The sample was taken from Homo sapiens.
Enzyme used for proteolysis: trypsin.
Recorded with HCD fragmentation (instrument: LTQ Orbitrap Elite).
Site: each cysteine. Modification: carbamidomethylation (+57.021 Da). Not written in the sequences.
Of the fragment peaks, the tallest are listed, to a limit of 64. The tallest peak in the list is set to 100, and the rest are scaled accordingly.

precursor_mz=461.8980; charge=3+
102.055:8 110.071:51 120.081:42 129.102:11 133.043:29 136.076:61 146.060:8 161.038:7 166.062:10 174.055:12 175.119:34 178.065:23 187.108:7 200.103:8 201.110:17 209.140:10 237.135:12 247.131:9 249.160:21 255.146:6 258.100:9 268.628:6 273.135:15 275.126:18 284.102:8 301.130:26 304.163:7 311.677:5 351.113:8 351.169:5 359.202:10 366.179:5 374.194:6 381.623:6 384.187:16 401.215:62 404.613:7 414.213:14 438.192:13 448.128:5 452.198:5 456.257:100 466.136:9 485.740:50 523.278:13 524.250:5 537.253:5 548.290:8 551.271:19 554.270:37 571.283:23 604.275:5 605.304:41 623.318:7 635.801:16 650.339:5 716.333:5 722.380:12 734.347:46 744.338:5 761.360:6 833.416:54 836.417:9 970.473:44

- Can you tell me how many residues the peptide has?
  11 amino acid residues.

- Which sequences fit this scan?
  * LYHHVEGFPER, probability 0.99

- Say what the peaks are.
  102.055 [Imm-E], 110.071 [Imm-H], 120.081 [Imm-F], 136.076 [Imm-Y], 175.119 [y1], 201.110 [y3(2+)], 209.140 [int HV-28], 237.135 [int HV], 247.131 [int HH-28], 249.160 [a2], 273.135 [int YH-28], 275.126 [int HH], 301.130 [int YH], 304.163 [y2], 366.179 [int HVE], 374.194 [int HHV], 384.187 [y3-17], 401.215 [y3], 414.213 [b3], 485.740 [y8(2+)], 523.278 [a4], 537.253 [int YHHV], 551.271 [b4], 554.270 [y9(2+)], 605.304 [y5], 635.801 [y10(2+)], 650.339 [b5], 716.333 [y6-18], 734.347 [y6], 833.416 [y7], 970.473 [y8]

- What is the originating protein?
  Segment polarity protein dishevelled homolog DVL-2 (DVL2, O14641), residues 462 to 472.

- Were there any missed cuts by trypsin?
  It has none.

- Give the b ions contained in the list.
  b3, b4 and b5.